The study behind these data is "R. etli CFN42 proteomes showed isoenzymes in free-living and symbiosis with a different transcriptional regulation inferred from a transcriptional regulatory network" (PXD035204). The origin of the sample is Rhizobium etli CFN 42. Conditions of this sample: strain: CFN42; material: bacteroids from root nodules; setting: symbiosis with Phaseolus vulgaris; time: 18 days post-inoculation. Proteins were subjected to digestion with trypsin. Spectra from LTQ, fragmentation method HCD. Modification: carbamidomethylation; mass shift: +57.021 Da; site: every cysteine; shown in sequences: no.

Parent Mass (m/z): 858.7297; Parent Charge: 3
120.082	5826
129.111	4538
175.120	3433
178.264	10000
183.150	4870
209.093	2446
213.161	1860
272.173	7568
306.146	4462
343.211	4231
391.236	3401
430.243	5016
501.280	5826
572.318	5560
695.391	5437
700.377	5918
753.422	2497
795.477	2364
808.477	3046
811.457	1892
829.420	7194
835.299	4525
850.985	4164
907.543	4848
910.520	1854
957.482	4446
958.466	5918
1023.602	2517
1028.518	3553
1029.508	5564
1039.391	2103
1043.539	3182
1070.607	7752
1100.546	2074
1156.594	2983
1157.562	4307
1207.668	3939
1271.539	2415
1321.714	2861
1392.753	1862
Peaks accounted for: 175.120 -> y1 +R; 272.173 -> y2 +P; 343.211 -> y3 +A; 430.243 -> y4 +S; 501.280 -> y5 +A; 572.318 -> y6 +A; 700.377 -> y7 +Q; 829.420 -> y8 +E; 957.482 -> y9 +Q; 1028.518 -> y10 +A; 1271.539 -> b12; 209.093 -> b2-18; 306.146 -> b3-18; 120.082 -> imm F
Best match: Q(deam)PPLPSGMDTMDFGAAQEQAASAPR (45%) or QPPLPSGMDTMDFGAAQ(deam)EQAASAPR (40%)
Too few site-determining ions to place the modification firmly.
Protein match: Monophenol monooxygenase protein (RHE_PD00076, Q8KIL0)
Protein positions: 476-500
Organism: Rhizobium etli
Observed mass: 2573.167 Da